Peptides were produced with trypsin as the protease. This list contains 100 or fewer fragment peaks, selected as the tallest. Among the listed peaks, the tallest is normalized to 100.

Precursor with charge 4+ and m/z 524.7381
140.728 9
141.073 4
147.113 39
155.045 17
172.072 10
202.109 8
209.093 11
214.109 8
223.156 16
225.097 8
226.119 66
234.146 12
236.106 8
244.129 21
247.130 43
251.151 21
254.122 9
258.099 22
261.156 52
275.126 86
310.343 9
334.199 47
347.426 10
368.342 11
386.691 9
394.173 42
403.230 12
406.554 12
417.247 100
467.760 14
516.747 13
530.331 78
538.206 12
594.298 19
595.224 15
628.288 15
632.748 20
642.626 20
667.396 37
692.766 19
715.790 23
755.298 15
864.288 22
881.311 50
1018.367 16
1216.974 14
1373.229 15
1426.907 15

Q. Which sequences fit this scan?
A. GNDNHNNDHHHHHLGVNK
Match confidence: near certain, 99%
Other possibilities: n/a

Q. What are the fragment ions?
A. 147.113: y1; 261.156: y2; 417.247: y4; 530.331: y5; 667.396: y6; 334.199: y6++; 172.072: b2; 538.206: b5; 881.311: b8; 1018.367: b9; 244.129: y2-NH3; 155.045: b2-NH3; 864.288: b8-NH3; 223.156: HL-CO internal; 247.130: HH-CO internal; 251.151: HL internal; 275.126: HH internal